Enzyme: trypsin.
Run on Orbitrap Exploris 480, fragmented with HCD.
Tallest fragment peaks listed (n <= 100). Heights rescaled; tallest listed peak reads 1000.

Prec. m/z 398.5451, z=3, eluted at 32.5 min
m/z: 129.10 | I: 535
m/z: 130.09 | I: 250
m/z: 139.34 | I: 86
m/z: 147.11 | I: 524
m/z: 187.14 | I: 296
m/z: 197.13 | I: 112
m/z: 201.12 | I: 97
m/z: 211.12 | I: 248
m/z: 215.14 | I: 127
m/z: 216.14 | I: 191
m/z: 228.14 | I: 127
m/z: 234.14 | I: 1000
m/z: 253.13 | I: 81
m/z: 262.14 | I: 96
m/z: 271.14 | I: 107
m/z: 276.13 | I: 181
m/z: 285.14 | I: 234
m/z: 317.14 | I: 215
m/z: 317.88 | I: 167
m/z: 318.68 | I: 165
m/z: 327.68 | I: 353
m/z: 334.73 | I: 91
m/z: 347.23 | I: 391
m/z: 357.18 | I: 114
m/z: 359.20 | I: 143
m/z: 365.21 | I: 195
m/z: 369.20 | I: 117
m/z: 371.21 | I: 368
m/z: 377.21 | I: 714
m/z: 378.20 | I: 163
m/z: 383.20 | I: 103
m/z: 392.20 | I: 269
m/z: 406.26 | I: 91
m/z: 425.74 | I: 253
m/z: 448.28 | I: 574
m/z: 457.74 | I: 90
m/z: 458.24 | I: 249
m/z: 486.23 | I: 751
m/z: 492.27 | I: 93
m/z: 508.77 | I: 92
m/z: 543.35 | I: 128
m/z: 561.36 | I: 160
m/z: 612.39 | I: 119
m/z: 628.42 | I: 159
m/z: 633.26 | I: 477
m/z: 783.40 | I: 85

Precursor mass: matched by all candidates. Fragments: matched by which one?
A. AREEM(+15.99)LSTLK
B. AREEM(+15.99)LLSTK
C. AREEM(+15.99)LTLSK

Option C.

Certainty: 99%
Identified fragments: y2 at 234.14, b4 at 486.23, precursor-CH4SO^3+ at 377.21, y4 at 448.28, y1-H2O at 129.10, y1 at 147.11, b5 at 633.26, y3 at 347.23, int LT-CO at 187.14, y1-NH3 at 130.09, a4 at 458.24, b2-NH3 at 211.12, b5^2+ at 317.14, y2-H2O at 216.14, y5 at 561.36, y5-H2O at 543.35, b2 at 228.14, int LT at 215.14, b3 at 357.18, int LT-H2O at 197.13, int LS at 201.12, b7-CH4SO at 783.40